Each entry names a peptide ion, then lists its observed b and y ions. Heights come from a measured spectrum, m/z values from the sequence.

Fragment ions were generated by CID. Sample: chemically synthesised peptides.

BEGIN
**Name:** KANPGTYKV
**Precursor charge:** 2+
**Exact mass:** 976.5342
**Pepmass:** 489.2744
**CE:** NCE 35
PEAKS
200.139;0.054 [b2]
246.181;0.123 [y2]
285.156;0.011 [b6++]
314.182;0.227 [b3]
332.687;0.008 [y6++]
366.687;0.002 [b7++]
409.245;0.083 [y3]
411.235;0.021 [b4]
425.227;0.009 [y8++]
430.735;0.178 [b8++]
468.257;0.069 [b5]
510.292;0.028 [y4]
567.314;0.045 [y5]
569.304;0.180 [b6]
664.366;0.436 [y6]
732.367;1.000 [b7]
778.409;0.262 [y7]
849.446;0.450 [y8]
860.462;0.226 [b8]
END

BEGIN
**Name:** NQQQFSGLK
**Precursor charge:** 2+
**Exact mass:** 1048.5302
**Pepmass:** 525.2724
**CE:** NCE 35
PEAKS
147.113;0.001 [y1]
243.109;0.299 [b2]
260.197;0.026 [y2]
276.163;0.003 [y5++]
317.218;0.127 [y3]
340.192;0.004 [y6++]
371.167;0.123 [b3]
404.222;0.245 [y7++]
404.250;0.245 [y4]
468.251;0.140 [y8++]
499.226;0.200 [b4]
551.319;0.278 [y5]
646.294;0.070 [b5]
679.377;0.433 [y6]
733.326;0.033 [b6]
790.348;0.107 [b7]
807.436;1.000 [y7]
903.432;0.106 [b8]
935.495;0.004 [y8]
END

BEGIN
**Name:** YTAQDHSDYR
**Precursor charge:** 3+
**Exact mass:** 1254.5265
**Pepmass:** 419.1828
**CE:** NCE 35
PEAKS
175.119;0.007 [y1]
227.108;0.002 [y3++]
265.118;0.133 [b2]
270.624;0.004 [y4++]
336.155;0.005 [b3]
338.182;0.268 [y2]
339.154;0.069 [y5++]
358.654;0.008 [b6++]
396.667;0.027 [y6++]
402.170;0.028 [b7++]
453.209;0.009 [y3]
459.683;0.098 [b8++]
460.696;0.044 [y7++]
464.214;0.003 [b4]
496.215;1.000 [y8++]
540.241;0.024 [y4]
541.215;0.008 [b9++]
546.739;0.350 [y9++]
579.241;0.005 [b5]
677.300;0.007 [y5]
716.300;0.001 [b6]
792.327;0.007 [y6]
803.332;0.001 [b7]
918.359;0.001 [b8]
920.386;0.001 [y7]
END

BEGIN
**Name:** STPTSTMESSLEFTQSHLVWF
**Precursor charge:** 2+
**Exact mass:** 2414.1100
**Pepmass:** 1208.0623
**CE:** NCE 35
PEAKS
352.166;0.040 [y2]
387.187;0.006 [b4]
451.234;0.009 [y3]
474.219;0.001 [b5]
564.318;0.011 [y4]
575.267;0.009 [b6]
647.317;0.072 [y10++]
701.377;0.038 [y5]
706.308;0.015 [b7]
747.375;0.005 [y12++]
788.409;0.075 [y6]
835.350;0.052 [b8]
855.412;0.007 [y14++]
916.468;0.137 [y7]
920.932;0.043 [y15++]
922.382;0.036 [b9]
926.407;0.025 [b17++]
971.456;0.015 [y16++]
982.949;0.072 [b18++]
1009.414;0.069 [b10]
1014.972;0.639 [y17++]
1017.515;0.294 [y8]
1032.483;0.333 [b19++]
1114.022;1.000 [y19++]
1122.498;0.054 [b11]
1125.523;0.625 [b20++]
1164.546;0.403 [y20++]
1164.584;0.403 [y9]
1251.541;0.097 [b12]
1293.626;0.285 [y10]
1398.609;0.094 [b13]
1406.710;0.117 [y11]
1493.742;0.138 [y12]
1499.657;0.046 [b14]
1580.774;0.217 [y13]
1627.716;0.065 [b15]
1709.817;0.122 [y14]
1714.748;0.026 [b16]
1840.857;0.068 [y15]
1851.807;0.026 [b17]
1941.905;0.034 [y16]
1964.891;0.050 [b18]
END

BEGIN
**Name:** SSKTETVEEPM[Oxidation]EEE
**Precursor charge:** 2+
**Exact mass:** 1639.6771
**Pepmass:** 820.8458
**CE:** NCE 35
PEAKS
277.103;0.016 [y2]
303.166;0.006 [b3]
367.190;0.001 [b7++]
404.214;0.011 [b4]
406.146;0.030 [y3]
496.233;0.001 [b9++]
533.257;0.081 [b5]
544.759;0.007 [b10++]
553.181;0.020 [y4]
618.277;0.008 [b11++]
634.304;0.104 [b6]
650.234;1.000 [y5]
682.798;0.034 [b12++]
733.373;0.575 [b7]
747.319;0.282 [b13++]
777.330;0.017 [y13++]
779.276;0.306 [y6]
862.415;0.339 [b8]
908.319;0.431 [y7]
991.458;0.749 [b9]
1007.387;0.140 [y8]
1088.511;0.009 [b10]
1108.435;0.099 [y9]
1235.546;0.055 [b11]
1237.478;0.020 [y10]
1338.525;0.042 [y11]
1364.589;0.062 [b12]
1466.620;0.002 [y12]
1493.631;0.003 [b13]
END

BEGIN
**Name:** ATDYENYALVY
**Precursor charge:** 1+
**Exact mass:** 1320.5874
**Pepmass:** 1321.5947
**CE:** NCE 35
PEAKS
451.182;0.002 [b4]
465.271;0.001 [y4]
580.225;0.007 [b5]
628.334;0.003 [y5]
694.268;0.015 [b6]
742.377;0.009 [y6]
857.331;0.065 [b7]
871.420;0.006 [y7]
928.368;0.102 [b8]
1034.483;0.012 [y8]
1041.452;0.346 [b9]
1140.521;1.000 [b10]
1149.510;0.001 [y9]
1250.558;0.004 [y10]
END